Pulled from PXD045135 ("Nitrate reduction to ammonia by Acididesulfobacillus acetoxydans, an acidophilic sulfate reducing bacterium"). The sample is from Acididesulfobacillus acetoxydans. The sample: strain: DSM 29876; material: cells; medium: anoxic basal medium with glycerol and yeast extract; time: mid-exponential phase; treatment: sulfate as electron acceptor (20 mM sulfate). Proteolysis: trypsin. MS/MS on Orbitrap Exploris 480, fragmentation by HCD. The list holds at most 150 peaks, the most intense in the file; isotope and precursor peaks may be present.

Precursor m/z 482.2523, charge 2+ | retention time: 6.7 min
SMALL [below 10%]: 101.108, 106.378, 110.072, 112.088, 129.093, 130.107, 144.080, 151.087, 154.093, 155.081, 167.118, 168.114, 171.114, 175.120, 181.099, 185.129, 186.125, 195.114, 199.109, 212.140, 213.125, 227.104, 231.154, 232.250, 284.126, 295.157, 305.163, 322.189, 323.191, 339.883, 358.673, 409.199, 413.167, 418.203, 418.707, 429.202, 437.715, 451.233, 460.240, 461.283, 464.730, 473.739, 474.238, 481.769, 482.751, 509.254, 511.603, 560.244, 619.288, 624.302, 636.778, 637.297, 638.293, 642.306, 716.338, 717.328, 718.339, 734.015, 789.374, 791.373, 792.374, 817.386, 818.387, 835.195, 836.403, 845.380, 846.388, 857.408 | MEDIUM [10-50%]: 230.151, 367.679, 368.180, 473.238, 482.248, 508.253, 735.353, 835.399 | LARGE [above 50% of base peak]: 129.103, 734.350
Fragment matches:
y1+	175.120
y2+	322.189
y3+	451.233
y4+	508.253
y5+	637.297
y6+	734.350
y6++	367.679
y7+	835.399
y7++	418.203
b2+	230.151
y2-NH3+	305.163
y5-H2O+	619.288
y6-H2O+	716.338
y6-NH3+	717.328
y6-H2O++	358.673
y7-H2O+	817.386
y7-H2O++	409.199
b2-H2O+	212.140
b2-NH3+	213.125
b6-H2O+	624.302
a1+	101.108
precursor++	482.248
int(TP-CO)	171.114
int(TP-H2O)	181.099
int(TP)	199.109
int(PE)	227.104
int(PEG)	284.126
int(PEGE)	413.167
Imm-R-NH3	112.088
b2+ M+1	231.154
y2+ M+1	323.191
y6++ M+1	368.180
y7++ M+1	418.707
precursor++ M+1	482.751
y4+ M+1	509.254
y6+ M+1	735.353
y7-H2O+ M+1	818.387
y7+ M+1	836.403
Matches:
* KTPEGEFR | confident, 99%
Monoisotopic mass: 962.4821 Da
Precursor error: +8.2 ppm
Explained intensity: 70%
Backbone bonds with an ion: 7 of 7
Protein: Putative septation protein SpoVG (spoVG, A0A8S0X393)
Precursor neutral mass: 962.490 Da